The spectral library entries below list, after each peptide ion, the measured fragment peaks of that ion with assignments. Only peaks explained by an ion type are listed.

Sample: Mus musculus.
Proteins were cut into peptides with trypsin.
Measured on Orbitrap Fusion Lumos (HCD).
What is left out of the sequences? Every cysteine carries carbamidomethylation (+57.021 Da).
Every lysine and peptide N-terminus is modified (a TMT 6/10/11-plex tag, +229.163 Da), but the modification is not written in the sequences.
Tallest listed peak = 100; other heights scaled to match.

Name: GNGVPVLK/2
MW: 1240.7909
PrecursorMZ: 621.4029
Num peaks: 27
169.133 2 int. VP-CO
197.128 4 int. VP
230.170 58 intact tag
259.197 3 a1+
287.192 6 b1+
359.249 1 y1-NH3+
373.240 4 a2+
376.276 30 y1+
401.235 8 b2+
430.261 8 a3+
458.256 44 b3+
489.360 26 y2+
529.330 59 a4+
540.298 2 b4-NH3+
557.325 66 b4+
588.428 7 y3+
612.398 5 parent-H2O++
612.890 10 parent-NH3++
654.378 5 b5+
685.481 100 y4+
725.451 5 a6+
753.446 16 b6+
784.549 5 y5+
838.535 3 a7+
841.571 6 y6+
866.529 12 b7+
955.613 3 y7+
Match confidence: firm, 99%

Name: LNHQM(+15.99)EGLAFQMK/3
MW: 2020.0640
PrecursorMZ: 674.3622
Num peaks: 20
120.081 26 F immonium
230.170 95 intact tag
297.682 11 b3++
343.254 12 b1+
361.711 62 b4++
376.276 100 y1+
435.229 12 b5++
457.297 39 b2+
490.290 63 y2-NH3+
499.750 13 b6++
507.316 41 y2+
528.261 42 b7++
566.361 24 a3+
594.356 58 b3+
618.348 17 y3-NH3+
635.375 31 y3+
694.418 9 a4+
722.414 27 b4+
782.443 37 y4+
853.479 26 y5+
Match confidence: firm, 99%

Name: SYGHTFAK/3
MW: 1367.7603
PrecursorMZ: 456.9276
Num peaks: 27
120.081 10 F immonium
136.076 4 Y immonium
167.093 2 int. GH-CO
195.088 3 int. GH
230.170 30 intact tag
289.207 3 a1+
317.202 12 b1+
337.677 10 b4++
376.276 44 y1+
379.195 12 b5-H2O++
388.200 8 b5++
407.742 4 y5-H2O++
429.303 1 y2-H2O+
447.313 51 y2+
450.924 4 parent-H2O+++
452.271 10 a2+
452.729 2 b6-H2O++
462.255 3 b2-H2O+
480.265 24 b2+
509.292 10 a3+
537.287 100 b3+
594.381 31 y3+
646.350 10 a4+
674.345 7 b4+
677.419 3 y4-H2O+
695.428 15 y4+
757.381 2 b5-H2O+
Match confidence: firm, 99%

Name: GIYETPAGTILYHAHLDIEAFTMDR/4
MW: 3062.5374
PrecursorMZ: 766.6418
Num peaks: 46
120.081 5 F immonium
136.075 12 Y immonium
141.102 10 int. PA-CO
169.097 8 int. PA
175.119 18 y1+
209.103 10 int. HA
226.118 8 int. PAG
230.170 4 intact tag
287.191 9 b1+
301.129 9 int. YH
327.166 10 int. TPAG
328.151 5 int. ETP
372.167 6 int. YHA
372.281 13 a2+
400.276 32 b2+
414.213 8 int. LYH
485.251 5 int. LYHA
522.234 9 y4+
535.344 7 a3+
563.339 49 b3+
664.387 18 a4+
669.302 11 y5+
692.381 100 b4+
740.339 24 y6+
778.369 11 y13++
793.429 71 b5+
859.900 8 y14++
869.382 20 y7+
916.443 7 y15++
961.518 5 b7+
982.466 33 y8+
1018.540 5 b8+
1052.020 6 y18++
1052.521 12 y18++ iso1
1087.538 6 y19++
1088.041 11 y19++ iso1
1097.493 38 y9+
1101.577 7 b9-H2O+
1119.584 5 b9+
1136.064 6 y20++
1136.567 10 y20++ iso1
1210.577 29 y10+
1347.636 40 y11+
1418.672 30 y12+
1555.730 16 y13+
1718.795 8 y14+
Match confidence: firm, 99%